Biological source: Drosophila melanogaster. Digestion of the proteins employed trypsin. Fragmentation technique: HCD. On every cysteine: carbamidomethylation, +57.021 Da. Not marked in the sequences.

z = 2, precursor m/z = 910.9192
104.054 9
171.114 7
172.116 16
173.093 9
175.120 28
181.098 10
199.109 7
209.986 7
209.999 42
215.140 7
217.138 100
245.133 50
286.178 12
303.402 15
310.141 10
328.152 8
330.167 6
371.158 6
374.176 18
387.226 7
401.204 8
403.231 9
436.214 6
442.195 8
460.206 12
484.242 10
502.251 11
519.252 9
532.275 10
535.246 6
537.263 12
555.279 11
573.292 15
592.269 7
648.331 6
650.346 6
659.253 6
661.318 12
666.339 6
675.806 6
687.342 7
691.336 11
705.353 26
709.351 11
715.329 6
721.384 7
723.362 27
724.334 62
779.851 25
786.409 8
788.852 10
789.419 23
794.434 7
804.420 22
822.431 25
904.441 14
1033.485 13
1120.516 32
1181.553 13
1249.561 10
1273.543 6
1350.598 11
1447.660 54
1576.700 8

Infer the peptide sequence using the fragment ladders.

In neutral form, the 2+ precursor at m/z 910.9192 has a mass of 1819.824 Da.

y ladder as read from the C-terminus, with water plus a proton (19.018) as the base:
y1 175.120: +156.102 = R
y3 403.231: +228.111 = a gap that could be D + L/I, or E + V, or M + P
y4 532.275: +129.044 = E
y5 661.318: +129.043 = E
y6 789.419: +128.101 = K
y7 904.441: +115.022 = D
y8 1033.485: +129.044 = E
y9 1120.516: +87.031 = S
y10 1249.561: +129.045 = E
y11 1350.598: +101.037 = T
y12 1447.660: +97.062 = P
y13 1576.700: +129.040 = E
Subtract the last y ion from the whole peptide (MH+): 244.13 = a gap that could be F + P, or L/I + M

b ions: N-terminus first, starting mass one proton (1.007):
b2 245.133: +244.126 = a gap that could be F + P, or L/I + M
b3 374.176: +129.043 = E

That gives <244.126>EPTESEDKEE<228.111>R; these steps do not settle the rest.

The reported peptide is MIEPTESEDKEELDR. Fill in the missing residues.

MI weighs 244.125, for the gap of 244.126.
LD weighs 228.111, for the gap of 228.111.
The whole peptide comes to 1819.815 Da, against 1819.824 measured.

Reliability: 0.99
Assigned peaks: imm(M) (104.054), int(PT-CO) (171.114), y1 (175.120), int(PT-H2O) (181.098), int(PT) (199.109), a2 (217.138), b2 (245.133), int(EPT-H2O) (310.141), int(EPT) (328.152), b3 (374.176), y3 (403.231), int(SEDK) (460.206), y4 (532.275), int(PTESED) (659.253), y5 (661.318), y11^2 (675.806), y12-H2O^2 (715.329), y12^2 (724.334), y13-H2O^2 (779.851), y13^2 (788.852), y6 (789.419), y7 (904.441), y8 (1033.485), y9 (1120.516), y10 (1249.561), y11 (1350.598), y12 (1447.660), y13 (1576.700)